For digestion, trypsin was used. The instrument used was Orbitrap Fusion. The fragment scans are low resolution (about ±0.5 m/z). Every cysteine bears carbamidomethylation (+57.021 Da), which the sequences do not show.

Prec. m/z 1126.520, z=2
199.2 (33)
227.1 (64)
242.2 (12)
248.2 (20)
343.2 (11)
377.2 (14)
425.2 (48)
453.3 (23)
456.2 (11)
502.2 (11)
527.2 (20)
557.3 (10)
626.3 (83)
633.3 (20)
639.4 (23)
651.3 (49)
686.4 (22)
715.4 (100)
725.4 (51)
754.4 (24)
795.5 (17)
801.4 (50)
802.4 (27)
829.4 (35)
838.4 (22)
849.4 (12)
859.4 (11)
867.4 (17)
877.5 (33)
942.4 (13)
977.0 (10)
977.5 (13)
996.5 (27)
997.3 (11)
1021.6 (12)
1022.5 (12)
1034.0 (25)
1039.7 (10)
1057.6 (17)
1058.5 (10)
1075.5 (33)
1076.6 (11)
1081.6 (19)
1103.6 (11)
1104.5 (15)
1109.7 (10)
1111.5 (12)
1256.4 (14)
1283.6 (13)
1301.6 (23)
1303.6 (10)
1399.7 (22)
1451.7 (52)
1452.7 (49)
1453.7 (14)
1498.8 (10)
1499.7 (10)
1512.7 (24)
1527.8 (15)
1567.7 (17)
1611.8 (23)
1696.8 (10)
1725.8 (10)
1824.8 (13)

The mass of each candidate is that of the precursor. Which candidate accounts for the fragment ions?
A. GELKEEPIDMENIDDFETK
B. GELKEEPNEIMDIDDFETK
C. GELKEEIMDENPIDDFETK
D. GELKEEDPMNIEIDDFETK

Result: D, GELKEEDPMNIEIDDFETK.

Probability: 99%
Peaks accounted for:
248.2	y_2
377.2	y_3
557.3	b_5
639.4	y_5
686.4	b_6
754.4	y_6
801.4	b_7
802.4	b_7 M+1
849.4	y_7-H2O
867.4	y_7
977.0	y_16²⁺
996.5	y_8
1109.7	y_9
1451.7	y_12
1452.7	y_12 M+1
1498.8	b_13
1499.7	b_13 M+1
1824.8	y_15